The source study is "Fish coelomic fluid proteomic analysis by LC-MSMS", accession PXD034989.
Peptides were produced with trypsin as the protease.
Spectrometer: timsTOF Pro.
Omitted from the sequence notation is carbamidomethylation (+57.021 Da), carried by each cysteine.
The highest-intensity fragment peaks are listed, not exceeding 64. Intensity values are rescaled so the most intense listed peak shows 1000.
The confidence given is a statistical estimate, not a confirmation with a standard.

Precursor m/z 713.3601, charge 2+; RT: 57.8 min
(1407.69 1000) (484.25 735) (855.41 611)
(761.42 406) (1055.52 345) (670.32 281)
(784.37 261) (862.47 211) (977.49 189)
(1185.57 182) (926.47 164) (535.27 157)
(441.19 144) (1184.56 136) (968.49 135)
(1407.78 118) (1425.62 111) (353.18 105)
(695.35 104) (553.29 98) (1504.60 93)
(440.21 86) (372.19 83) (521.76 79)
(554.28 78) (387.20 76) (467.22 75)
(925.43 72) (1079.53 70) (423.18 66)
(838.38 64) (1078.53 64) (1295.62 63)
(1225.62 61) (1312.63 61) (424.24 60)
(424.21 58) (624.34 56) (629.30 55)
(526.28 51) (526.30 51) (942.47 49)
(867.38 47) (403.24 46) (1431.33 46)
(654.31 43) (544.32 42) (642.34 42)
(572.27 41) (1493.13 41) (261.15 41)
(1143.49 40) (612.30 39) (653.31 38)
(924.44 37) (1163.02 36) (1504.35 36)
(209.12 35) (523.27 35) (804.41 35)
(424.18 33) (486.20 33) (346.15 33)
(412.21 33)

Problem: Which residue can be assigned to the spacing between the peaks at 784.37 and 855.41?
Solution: The spacing comes out at 71.04. That corresponds to alanine (A), residue mass 71.04.

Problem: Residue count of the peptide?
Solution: It contains 12 residues.

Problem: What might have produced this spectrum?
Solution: QLESIANWPPDR (prob. 0.99)

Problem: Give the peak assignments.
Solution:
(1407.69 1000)[?] (484.25 735)[y4] (855.41 611)[y7]
(761.42 406)[?] (1055.52 345)[y9] (670.32 281)[y5]
(784.37 261)[y6] (862.47 211)[?] (977.49 189)[?]
(1185.57 182)[y10 isotope] (926.47 164)[?] (535.27 157)[?]
(441.19 144)[b4-17] (1184.56 136)[y10] (968.49 135)[y8]
(1407.78 118)[?] (1425.62 111)[?] (353.18 105)[b3-18]
(695.35 104)[?] (553.29 98)[b5-18] (1504.60 93)[?]
(440.21 86)[b4-18] (372.19 83)[?] (521.76 79)[?]
(554.28 78)[b5-17] (387.20 76)[y3] (467.22 75)[y4-17]
(925.43 72)[b8-17] (1079.53 70)[?] (423.18 66)[?]
(838.38 64)[y7-17] (1078.53 64)[?] (1295.62 63)[?]
(1225.62 61)[?] (1312.63 61)[?] (424.24 60)[?]
(424.21 58)[?] (624.34 56)[?] (629.30 55)[?]
(526.28 51)[?] (526.30 51)[?] (942.47 49)[b8]
(867.38 47)[?] (403.24 46)[?] (1431.33 46)[?]
(654.31 43)[?] (544.32 42)[?] (642.34 42)[b6]
(572.27 41)[?] (1493.13 41)[?] (261.15 41)[?]
(1143.49 40)[?] (612.30 39)[?] (653.31 38)[?]
(924.44 37)[?] (1163.02 36)[?] (1504.35 36)[?]
(209.12 35)[?] (523.27 35)[?] (804.41 35)[?]
(424.18 33)[?] (486.20 33)[?] (346.15 33)[?]
(412.21 33)[?]

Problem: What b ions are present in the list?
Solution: b6 and b8.

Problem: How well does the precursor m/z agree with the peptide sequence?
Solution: Error +0.6 ppm vs. calculated m/z 713.3597.

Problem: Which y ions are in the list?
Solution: y3, y4, y5, y6, y7, y8, y9 and y10.